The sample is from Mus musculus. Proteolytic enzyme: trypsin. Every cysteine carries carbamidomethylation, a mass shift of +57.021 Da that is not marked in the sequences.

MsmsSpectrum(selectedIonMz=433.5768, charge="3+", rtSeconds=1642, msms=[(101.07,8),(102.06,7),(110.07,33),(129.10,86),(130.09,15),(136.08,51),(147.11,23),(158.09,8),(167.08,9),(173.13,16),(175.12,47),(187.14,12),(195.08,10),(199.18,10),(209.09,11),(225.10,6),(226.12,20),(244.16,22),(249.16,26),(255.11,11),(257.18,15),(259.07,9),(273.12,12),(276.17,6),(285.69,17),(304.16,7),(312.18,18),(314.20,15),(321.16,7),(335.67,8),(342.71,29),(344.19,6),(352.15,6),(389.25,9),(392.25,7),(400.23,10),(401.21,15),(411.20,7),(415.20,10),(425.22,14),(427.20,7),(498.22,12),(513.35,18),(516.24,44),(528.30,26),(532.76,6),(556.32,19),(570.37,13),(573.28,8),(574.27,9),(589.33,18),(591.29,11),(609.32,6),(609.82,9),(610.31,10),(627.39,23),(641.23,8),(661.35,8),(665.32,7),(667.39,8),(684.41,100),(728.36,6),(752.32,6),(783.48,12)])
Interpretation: DKGGSAVGGGPLRK
Estimated confidence: 99%
Elemental formula: C54H95N19O18; Monoisotopic mass: 1297.7102 Da; Matched intensity: 46%; Protein: Synaptotagmin-3 (Syt3, O35681); Species: Mus musculus; Neutral mass: 1297.709 Da; Residues the ladder does not order: D1-K2, G3-A6, P11-R13
Fragment annotation: {"y1": 147.11, "y4": 513.35, "y4^2": 257.18, "y5": 570.37, "y5^2": 285.69, "y6": 627.39, "y6^2": 314.20, "y7": 684.41, "y7^2": 342.71, "y8": 783.48, "y8^2": 392.25, "y12^2": 528.30, "b6": 516.24, "y1-H2O": 129.10, "y1-NH3": 130.09, "y7-NH3": 667.39, "b2-H2O": 226.12, "internal-GGSA": 273.12}